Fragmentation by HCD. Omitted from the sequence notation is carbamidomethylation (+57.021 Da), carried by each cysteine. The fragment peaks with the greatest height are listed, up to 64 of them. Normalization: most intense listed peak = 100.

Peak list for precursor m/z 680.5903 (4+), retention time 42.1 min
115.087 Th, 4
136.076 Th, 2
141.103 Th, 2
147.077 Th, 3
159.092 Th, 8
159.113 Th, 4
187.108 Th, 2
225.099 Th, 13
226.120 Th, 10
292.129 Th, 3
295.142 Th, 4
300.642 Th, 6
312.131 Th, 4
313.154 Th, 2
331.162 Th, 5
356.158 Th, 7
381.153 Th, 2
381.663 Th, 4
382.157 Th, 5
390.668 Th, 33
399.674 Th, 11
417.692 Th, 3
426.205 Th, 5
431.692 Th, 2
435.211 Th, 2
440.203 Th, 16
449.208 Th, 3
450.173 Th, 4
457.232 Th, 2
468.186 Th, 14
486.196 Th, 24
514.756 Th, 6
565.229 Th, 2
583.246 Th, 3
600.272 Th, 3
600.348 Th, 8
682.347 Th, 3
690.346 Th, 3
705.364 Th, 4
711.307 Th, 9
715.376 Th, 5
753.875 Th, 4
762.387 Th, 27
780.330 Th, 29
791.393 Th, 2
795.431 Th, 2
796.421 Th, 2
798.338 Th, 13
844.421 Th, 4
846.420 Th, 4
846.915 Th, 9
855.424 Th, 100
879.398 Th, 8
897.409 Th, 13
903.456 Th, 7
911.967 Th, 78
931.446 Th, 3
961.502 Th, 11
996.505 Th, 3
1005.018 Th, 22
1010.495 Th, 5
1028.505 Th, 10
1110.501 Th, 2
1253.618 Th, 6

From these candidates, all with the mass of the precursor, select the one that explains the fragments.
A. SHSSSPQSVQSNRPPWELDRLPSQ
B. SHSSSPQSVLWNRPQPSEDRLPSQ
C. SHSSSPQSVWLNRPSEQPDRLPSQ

Candidate B. b and y ions matched: 18 for A, 28 for B and 21 for C.

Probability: 0.98
Matched peaks:
mz,ion
147.077,y1+
159.092,immonium W
159.113,int(SV-CO)
187.108,int(SV)
225.099,b2+
226.120,int(PQ)
292.129,b6++
312.131,b3+
313.154,y3-H2O+
331.162,y3+
356.158,b7++
381.153,b4-H2O+
390.668,b8-H2O++
399.674,b8++
440.203,b9-H2O++
449.208,b9++
457.232,int(WNR)
468.186,b5-H2O+
486.196,b5+
514.756,y9++
583.246,b6+
600.348,y5+
705.364,y12++
711.307,b7+
715.376,y6+
753.875,y13-NH3++
762.387,y13++
780.330,b8-H2O+
798.338,b8+
844.421,y7+
846.420,b15++
846.915,y14-NH3++
855.424,y14++
879.398,b9-H2O+
897.409,b9+
903.456,y15-NH3++
911.967,y15++
931.446,y8+
961.502,y16++
996.505,y17-NH3++
1005.018,y17++
1010.495,b10+
1028.505,y9+
1253.618,y11+